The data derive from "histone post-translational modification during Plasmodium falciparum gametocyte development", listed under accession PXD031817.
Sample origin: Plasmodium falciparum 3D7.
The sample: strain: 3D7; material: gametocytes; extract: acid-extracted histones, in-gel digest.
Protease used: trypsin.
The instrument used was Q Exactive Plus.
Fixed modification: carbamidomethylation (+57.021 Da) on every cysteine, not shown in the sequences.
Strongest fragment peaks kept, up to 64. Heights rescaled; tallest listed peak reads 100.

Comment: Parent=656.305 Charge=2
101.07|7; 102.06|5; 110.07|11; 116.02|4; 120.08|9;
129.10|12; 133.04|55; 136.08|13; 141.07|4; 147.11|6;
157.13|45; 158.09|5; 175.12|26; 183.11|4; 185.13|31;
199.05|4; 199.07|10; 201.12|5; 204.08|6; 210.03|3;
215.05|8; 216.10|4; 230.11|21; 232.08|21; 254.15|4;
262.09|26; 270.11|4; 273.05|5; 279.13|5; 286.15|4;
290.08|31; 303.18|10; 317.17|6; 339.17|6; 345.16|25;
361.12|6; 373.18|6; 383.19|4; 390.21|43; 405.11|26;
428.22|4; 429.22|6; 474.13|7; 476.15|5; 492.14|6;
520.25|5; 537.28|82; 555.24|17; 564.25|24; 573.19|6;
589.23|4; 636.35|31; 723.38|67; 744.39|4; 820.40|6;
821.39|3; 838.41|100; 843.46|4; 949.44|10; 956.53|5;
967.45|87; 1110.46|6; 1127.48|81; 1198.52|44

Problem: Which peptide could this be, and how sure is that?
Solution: IACEDSVFSQR
Posterior probability: 0.99
Other possibilities: n/a

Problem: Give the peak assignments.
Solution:
101.07  Imm-Q
102.06  Imm-E
120.08  Imm-F
133.04  Imm-C(cam)
157.13  a2
158.09  y1-NH3
175.12  y1
185.13  b2
204.08  AC-CO internal
216.10  SQ internal
232.08  AC internal
262.09  CE-CO internal
286.15  y2-NH3
290.08  CE internal
303.18  y2
317.17  a3
345.16  b3
361.12  ACE internal
373.18  y3-NH3
390.21  y3
405.11  CED internal
476.15  ACED internal
492.14  CEDS internal
520.25  y4-NH3
537.28  y4
555.24  y9-H2O++
564.25  y9++
589.23  b5
636.35  y5
723.38  y6
820.40  y7-H2O
821.39  y7-NH3
838.41  y7
949.44  y8-H2O
967.45  y8
1110.46  y9-NH3
1127.48  y9
1198.52  y10

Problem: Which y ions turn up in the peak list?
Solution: y1, y2, y3, y4, y5, y6, y7, y8, y9 and y10.